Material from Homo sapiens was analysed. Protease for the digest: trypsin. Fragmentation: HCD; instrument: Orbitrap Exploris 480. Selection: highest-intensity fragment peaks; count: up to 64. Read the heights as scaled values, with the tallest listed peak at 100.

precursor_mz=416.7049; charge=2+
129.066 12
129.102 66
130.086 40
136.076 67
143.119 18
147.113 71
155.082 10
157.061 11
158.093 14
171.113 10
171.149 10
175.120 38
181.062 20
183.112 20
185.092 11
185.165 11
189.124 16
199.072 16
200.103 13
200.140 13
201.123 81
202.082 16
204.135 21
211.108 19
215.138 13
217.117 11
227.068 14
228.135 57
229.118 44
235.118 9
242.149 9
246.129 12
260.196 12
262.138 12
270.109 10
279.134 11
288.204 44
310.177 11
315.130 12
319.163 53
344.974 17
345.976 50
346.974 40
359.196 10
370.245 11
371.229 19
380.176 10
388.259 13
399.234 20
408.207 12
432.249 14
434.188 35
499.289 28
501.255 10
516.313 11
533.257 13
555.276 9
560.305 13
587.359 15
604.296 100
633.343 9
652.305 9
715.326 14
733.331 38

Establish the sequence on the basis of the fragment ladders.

A neutral mass of 831.395 Da follows from the precursor at m/z 416.7049 with charge 2+.

For the y series, read from the C-terminus and start from water plus a proton (19.018):
y1 147.113: +128.095 = K
y2 262.138: +115.025 = D
y3 319.163: +57.025 = G
y4 434.188: +115.025 = D
y5 533.257: +99.069 = V
y6 604.296: +71.039 = A
y7 733.331: +129.035 = E
From the final y ion to the whole peptide (MH+): 99.07 = V

Sequence matched: VEAVDGDK (theoretical mass 831.397 Da).

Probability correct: 99%
Peak identities:
- y1-H2O, 129.102
- y1-NH3, 130.086
- y1, 147.113
- a2, 201.123
- b2-H2O, 211.108
- b2, 229.118
- y2, 262.138
- y3, 319.163
- y4, 434.188
- y5, 533.257
- y6, 604.296
- y7-H2O, 715.326
- y7, 733.331